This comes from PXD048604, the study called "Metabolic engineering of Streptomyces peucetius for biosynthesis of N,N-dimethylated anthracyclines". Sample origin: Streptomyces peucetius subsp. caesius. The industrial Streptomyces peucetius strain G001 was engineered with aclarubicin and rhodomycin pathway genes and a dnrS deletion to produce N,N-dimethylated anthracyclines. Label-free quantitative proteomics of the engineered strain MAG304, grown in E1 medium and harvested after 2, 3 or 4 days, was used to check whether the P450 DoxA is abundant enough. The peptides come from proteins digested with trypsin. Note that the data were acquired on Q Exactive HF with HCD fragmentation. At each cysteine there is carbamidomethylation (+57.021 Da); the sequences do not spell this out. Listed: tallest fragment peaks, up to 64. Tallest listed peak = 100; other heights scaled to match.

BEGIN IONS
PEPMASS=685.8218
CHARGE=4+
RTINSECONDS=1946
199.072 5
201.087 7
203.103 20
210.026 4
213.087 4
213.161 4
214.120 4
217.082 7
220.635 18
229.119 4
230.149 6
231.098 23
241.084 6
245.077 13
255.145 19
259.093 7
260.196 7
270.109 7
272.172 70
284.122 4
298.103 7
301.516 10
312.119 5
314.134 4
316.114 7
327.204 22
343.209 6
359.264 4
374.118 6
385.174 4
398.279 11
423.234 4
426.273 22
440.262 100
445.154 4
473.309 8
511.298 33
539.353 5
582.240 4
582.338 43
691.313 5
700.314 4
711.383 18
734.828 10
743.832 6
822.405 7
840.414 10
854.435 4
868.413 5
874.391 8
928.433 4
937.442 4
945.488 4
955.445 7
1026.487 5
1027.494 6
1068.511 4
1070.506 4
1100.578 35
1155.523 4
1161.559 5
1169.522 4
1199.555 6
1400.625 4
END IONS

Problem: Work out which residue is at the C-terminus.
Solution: Arginine, R.

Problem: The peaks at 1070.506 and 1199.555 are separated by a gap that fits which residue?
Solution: Delta = 129.049; match: glutamate (E) (residue mass 129.043).

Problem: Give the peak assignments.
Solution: y2 at 272.172; y3 at 343.209; y4 at 440.262; y4²⁺ at 220.635; y5 at 511.298; y6 at 582.338; y7 at 711.383; y8 at 840.414; y9 at 955.445; y10 at 1026.487; y11 at 1155.523; y22²⁺ at 1169.522; b2 at 231.098; b8 at 874.391; b10 at 1070.506; b11 at 1199.555; b13²⁺ at 700.314; b14²⁺ at 743.832; y2-NH3 at 255.145; y4-NH3 at 423.234; y8-H2O at 822.405; y9-H2O at 937.442; b2-H2O at 213.087; b3-H2O at 314.134; b4-H2O at 385.174; b13-H2O²⁺ at 691.313; b14-H2O²⁺ at 734.828; a2 at 203.103; internal ES-H2O at 199.072; internal AE at 201.087; internal ES at 217.082; internal VE at 229.119; internal EE-H2O at 241.084; internal ED at 245.077; internal EE at 259.093; internal AED-H2O at 298.103; internal AED at 316.114; internal DEE at 374.118; internal EADE at 445.154; y10 M+1 at 1027.494

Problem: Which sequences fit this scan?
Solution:
* TETAEDARPVEAESVEADEEAAPAPR | 0.99

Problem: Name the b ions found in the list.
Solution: b2, b8, b10, b11, b13 and b14.

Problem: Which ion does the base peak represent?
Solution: m/z 440.262 is labelled y4, which refers to the last 4 residues (PAPR), charge 1+.

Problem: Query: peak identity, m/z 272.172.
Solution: The peak at m/z 272.172 is y2: the last 2 residues (PR), charge 1+.